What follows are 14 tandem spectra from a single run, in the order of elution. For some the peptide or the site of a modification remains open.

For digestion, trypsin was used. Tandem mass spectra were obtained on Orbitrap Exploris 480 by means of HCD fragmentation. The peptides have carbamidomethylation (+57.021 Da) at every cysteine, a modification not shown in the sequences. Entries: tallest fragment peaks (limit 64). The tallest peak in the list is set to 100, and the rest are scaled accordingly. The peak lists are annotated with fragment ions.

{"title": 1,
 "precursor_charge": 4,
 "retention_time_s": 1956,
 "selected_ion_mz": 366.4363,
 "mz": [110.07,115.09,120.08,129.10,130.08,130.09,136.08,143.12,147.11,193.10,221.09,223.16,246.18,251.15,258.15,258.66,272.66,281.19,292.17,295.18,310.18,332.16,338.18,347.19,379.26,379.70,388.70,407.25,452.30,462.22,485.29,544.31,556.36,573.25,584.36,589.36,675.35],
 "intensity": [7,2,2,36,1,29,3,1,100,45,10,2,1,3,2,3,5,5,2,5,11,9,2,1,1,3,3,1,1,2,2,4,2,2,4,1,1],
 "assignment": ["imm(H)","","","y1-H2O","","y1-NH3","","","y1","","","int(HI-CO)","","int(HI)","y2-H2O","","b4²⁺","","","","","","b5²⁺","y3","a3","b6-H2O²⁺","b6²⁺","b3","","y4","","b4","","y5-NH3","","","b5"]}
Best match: RHIHMTPQDAEK, 0.99

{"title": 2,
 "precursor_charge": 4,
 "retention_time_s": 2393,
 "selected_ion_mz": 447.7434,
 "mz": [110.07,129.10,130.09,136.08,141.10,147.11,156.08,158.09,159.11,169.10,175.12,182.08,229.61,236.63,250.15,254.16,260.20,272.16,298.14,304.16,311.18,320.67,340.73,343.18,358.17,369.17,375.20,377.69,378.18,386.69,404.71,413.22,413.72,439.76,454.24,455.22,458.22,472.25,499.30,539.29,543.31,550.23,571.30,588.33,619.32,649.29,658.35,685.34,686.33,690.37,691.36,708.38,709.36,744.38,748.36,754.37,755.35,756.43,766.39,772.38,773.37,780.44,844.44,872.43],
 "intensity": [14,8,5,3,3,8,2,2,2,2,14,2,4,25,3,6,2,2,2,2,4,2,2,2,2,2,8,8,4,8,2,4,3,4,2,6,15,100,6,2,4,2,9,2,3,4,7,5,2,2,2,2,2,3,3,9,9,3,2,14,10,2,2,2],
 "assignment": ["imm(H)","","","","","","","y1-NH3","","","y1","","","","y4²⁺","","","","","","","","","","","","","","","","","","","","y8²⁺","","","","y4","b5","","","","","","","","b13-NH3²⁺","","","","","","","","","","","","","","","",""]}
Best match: AVRPDKDVDGVHPINR, 0.60

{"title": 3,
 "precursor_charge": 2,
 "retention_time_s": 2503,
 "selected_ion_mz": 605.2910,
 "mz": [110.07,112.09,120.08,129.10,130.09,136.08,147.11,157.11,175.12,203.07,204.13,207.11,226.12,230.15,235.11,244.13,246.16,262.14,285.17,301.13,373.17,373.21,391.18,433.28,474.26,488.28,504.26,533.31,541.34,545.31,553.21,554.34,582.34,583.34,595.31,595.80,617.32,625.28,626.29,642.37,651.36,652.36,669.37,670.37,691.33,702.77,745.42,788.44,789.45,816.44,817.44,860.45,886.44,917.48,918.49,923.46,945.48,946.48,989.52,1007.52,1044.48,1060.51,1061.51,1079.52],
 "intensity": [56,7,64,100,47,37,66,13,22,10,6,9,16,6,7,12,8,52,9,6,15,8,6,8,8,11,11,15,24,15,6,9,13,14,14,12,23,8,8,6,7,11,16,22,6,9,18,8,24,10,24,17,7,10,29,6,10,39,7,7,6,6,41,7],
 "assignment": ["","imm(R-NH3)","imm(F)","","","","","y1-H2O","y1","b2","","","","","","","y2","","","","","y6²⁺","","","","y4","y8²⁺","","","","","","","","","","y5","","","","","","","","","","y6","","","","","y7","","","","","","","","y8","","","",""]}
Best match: SDFDKEEIAR, 0.95

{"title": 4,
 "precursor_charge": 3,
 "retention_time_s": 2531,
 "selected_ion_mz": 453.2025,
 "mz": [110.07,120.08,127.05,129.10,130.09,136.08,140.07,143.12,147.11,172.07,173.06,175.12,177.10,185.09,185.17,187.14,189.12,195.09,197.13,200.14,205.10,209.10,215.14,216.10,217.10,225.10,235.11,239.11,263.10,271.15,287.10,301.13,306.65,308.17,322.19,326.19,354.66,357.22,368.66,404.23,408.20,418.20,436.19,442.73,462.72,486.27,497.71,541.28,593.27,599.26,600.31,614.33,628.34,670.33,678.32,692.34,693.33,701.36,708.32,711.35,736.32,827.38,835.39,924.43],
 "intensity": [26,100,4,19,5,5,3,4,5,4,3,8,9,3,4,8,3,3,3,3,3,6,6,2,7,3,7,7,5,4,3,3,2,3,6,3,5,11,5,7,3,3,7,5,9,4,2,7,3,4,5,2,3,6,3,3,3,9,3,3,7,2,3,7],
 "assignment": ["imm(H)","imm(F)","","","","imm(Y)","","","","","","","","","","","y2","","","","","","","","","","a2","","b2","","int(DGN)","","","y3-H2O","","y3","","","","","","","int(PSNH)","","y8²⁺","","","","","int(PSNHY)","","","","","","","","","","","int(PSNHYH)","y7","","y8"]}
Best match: FDGNPSNHYHVA, 0.55

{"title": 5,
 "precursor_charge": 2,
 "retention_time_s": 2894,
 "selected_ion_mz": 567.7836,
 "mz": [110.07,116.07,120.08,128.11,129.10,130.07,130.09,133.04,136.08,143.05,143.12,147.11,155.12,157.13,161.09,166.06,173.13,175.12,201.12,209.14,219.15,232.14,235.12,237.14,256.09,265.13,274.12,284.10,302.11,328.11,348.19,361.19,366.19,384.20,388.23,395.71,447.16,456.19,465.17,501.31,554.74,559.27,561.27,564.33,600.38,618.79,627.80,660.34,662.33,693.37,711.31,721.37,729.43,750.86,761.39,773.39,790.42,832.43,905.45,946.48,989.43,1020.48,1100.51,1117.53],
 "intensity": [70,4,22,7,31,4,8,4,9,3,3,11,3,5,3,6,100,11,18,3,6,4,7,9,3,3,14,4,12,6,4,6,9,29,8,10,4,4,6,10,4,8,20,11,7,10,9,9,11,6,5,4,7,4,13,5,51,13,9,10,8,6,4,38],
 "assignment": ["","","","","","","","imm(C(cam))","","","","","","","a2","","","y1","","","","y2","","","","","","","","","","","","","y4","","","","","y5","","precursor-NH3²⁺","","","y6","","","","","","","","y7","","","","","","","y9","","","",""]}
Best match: STGCEVLGVGR, 0.90

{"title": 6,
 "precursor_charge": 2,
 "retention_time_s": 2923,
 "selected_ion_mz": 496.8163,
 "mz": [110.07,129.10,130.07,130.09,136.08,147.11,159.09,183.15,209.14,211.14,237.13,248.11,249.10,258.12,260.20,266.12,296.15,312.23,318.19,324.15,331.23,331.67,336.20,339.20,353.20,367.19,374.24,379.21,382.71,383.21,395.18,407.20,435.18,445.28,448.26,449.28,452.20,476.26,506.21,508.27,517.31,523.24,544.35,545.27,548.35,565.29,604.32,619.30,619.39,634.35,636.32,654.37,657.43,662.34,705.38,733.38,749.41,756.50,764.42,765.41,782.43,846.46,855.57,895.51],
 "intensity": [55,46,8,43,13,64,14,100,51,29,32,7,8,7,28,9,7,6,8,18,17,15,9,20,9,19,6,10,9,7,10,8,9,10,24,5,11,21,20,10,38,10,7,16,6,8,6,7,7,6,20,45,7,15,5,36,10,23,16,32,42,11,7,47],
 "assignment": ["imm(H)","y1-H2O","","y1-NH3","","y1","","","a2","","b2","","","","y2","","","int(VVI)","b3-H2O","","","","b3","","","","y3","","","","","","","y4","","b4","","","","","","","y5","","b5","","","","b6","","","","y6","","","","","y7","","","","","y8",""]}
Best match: HVVIVANLK, 0.99

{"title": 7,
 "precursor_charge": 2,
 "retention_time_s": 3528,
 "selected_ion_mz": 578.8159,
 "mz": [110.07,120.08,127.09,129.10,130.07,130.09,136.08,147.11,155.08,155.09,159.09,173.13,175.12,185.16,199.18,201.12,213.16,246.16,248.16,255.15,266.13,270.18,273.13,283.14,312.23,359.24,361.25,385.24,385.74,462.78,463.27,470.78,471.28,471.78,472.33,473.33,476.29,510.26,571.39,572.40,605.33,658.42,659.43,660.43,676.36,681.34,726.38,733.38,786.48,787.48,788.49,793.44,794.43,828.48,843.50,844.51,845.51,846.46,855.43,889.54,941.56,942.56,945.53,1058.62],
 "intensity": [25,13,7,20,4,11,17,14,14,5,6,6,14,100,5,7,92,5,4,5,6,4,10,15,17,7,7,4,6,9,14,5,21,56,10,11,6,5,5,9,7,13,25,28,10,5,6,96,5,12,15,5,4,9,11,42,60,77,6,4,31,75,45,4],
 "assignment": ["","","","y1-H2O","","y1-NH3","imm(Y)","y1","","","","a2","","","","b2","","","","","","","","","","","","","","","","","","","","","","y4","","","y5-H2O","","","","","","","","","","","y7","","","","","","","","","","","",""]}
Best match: LSYGLIYEAK, 0.60

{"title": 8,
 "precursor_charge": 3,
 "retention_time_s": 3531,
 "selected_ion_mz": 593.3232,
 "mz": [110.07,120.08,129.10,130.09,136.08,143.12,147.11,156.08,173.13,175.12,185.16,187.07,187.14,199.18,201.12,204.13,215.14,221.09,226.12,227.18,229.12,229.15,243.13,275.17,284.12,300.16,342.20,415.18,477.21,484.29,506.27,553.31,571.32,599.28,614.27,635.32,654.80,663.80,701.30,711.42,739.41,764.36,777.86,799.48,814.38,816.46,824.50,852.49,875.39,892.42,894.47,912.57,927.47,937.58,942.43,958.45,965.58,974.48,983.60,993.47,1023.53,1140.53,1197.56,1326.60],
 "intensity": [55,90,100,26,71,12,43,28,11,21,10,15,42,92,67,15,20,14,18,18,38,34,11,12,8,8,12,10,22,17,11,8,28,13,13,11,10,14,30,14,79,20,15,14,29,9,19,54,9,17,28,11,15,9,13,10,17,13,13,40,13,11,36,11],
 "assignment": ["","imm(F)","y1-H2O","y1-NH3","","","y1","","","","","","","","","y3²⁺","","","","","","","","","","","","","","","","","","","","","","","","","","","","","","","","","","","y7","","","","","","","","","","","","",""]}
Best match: KETPDALKPQFDFLK isolated at M+1, 0.30 or SISRDGGHAFYRGLLK isolated at M+1, 0.05

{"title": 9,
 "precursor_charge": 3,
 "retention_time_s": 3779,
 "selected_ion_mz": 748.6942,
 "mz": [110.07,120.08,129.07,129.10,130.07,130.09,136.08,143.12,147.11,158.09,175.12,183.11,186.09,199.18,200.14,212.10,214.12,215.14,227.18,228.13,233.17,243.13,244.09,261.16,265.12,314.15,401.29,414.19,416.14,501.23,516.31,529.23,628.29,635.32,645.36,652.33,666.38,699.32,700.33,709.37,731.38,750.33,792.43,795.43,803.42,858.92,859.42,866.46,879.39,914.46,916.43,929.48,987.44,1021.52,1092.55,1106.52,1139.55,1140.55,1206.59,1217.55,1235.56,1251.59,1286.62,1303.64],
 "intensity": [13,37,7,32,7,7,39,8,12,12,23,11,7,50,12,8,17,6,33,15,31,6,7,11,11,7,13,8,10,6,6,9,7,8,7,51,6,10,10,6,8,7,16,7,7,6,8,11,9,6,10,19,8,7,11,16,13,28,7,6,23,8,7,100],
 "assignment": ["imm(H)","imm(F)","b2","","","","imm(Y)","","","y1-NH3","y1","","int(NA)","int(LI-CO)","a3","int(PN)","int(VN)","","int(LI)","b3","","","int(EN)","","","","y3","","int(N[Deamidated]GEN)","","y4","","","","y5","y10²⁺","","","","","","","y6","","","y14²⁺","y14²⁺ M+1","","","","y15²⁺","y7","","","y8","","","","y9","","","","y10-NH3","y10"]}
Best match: GAVNAN[Deamidated]GENIPNYHFEDLIR, 0.90 or GAVNANGEN[Deamidated]IPNYHFEDLIR, 0.05

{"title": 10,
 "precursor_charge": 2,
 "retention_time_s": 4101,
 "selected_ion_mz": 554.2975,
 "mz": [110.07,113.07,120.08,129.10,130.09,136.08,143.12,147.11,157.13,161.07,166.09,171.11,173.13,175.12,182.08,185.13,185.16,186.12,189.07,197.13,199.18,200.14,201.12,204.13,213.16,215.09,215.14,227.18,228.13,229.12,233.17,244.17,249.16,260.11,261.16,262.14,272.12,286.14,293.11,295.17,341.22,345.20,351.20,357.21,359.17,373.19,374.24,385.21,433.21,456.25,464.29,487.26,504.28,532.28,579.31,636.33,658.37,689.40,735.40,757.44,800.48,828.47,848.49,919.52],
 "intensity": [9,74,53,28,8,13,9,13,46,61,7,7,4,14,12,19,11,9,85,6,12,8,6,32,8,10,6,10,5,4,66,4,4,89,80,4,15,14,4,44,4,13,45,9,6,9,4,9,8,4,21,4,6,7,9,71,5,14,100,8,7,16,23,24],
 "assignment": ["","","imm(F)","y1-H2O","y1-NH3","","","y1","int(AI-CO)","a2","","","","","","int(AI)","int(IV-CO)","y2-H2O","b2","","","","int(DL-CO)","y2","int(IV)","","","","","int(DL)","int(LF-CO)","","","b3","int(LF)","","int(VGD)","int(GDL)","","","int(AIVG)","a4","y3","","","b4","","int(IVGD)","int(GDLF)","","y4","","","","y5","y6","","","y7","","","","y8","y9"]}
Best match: GMAIVGDLFGK, 0.99

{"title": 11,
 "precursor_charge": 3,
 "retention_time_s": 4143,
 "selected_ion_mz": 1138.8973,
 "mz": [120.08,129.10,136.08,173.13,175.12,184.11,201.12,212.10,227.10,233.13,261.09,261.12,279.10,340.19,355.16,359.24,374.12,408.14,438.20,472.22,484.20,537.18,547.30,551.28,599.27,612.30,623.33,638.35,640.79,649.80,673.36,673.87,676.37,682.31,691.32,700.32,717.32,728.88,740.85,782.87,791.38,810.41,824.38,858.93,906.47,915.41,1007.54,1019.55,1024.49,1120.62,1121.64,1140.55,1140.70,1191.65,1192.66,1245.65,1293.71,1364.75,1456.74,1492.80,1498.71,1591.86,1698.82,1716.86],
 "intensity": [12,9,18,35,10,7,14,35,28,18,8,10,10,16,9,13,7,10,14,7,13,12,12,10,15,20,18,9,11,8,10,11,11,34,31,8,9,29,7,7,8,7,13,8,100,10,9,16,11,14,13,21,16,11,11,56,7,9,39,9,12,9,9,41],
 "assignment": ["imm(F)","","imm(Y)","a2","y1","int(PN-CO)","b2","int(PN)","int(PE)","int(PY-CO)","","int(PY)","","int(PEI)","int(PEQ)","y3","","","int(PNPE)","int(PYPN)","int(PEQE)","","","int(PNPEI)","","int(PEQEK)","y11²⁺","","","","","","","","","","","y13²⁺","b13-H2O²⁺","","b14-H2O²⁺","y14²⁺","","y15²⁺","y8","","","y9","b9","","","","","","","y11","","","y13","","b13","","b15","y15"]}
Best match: TVPEQEKPDPEFTTVPYPNPEIPSTFDLAR, 0.90

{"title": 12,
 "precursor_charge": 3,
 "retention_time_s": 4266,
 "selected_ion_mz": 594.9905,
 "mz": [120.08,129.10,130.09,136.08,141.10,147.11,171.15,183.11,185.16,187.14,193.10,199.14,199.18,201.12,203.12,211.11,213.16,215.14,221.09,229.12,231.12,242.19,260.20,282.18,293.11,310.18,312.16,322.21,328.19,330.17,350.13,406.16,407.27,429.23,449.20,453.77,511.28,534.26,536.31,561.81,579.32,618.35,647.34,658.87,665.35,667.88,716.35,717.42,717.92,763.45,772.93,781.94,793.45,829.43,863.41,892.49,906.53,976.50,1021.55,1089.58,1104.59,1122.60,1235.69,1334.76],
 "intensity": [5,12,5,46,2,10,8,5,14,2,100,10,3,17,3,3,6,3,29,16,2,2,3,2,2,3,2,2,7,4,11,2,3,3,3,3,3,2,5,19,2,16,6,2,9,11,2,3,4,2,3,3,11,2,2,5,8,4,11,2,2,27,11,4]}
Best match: unidentified

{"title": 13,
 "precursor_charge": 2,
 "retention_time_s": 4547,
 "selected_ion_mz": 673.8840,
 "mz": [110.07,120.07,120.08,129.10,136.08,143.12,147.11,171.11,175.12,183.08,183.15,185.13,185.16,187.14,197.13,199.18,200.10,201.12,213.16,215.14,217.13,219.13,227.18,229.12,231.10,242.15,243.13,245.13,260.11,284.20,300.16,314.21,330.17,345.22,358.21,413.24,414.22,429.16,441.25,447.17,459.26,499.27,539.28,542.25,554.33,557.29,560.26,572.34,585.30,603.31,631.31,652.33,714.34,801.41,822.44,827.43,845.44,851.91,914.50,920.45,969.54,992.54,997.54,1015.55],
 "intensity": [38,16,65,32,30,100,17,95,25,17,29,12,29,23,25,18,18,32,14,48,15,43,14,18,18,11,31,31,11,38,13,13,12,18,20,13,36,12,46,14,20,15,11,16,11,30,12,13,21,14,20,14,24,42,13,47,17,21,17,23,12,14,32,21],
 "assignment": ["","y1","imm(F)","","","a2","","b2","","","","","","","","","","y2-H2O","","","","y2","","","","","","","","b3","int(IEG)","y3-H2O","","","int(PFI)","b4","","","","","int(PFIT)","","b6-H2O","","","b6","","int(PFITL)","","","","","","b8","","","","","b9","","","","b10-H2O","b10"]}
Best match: AVIEGSPFITLVT, 0.99

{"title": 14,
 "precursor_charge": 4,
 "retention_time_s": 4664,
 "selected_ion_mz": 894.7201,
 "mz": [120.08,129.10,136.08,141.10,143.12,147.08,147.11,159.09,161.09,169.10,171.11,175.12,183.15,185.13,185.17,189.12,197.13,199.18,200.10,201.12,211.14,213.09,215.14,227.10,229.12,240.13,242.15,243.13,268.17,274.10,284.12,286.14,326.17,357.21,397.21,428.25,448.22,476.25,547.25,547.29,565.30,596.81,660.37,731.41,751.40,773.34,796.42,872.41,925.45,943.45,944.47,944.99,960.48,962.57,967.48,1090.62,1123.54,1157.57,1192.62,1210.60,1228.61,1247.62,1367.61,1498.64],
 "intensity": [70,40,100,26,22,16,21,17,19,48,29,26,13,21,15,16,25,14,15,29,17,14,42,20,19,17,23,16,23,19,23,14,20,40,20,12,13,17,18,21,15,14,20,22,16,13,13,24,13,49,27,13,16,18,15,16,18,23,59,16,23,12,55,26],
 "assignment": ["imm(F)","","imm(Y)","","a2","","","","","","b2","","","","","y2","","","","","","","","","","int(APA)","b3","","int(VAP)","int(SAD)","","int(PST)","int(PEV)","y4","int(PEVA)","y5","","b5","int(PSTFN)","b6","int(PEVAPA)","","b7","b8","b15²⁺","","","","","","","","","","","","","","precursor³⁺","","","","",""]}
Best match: VAAAYAIAGIVKDEELSADYIIPSTFNPEVAPAVA, 0.90